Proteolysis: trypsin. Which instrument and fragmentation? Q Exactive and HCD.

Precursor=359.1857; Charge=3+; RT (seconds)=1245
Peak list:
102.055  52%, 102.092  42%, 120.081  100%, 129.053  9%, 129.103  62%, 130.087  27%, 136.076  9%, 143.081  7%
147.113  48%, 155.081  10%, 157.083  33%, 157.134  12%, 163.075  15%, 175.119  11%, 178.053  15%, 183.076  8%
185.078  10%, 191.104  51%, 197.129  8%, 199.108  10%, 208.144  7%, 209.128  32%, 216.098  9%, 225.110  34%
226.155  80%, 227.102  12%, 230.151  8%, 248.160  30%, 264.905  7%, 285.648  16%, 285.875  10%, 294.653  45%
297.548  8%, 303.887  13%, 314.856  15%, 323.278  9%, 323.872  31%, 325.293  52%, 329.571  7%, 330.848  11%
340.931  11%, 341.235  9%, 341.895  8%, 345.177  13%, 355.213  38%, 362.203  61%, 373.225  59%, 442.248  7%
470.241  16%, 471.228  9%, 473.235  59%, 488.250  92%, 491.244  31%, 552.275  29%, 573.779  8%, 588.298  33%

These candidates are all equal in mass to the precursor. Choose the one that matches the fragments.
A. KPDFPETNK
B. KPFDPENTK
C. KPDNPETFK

B

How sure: 0.99
Fragment ions:
immonium F 120.081
b4 488.250
b2 226.155
y1-H2O 129.103
y3 362.203
b3 373.225
y4-H2O 473.235
immonium E 102.055
y1 147.113
y5++ 294.653
b3-H2O 355.213
y5 588.298
b2-NH3 209.128
y4 491.244
y2 248.160
y1-NH3 130.087
b4-H2O 470.241
y5-H2O++ 285.648
y3-NH3 345.177
internal-PE 227.102
internal-PE-CO 199.108
internal-NT 216.098
b4-NH3 471.228
y2-H2O 230.151
b2-H2O 208.144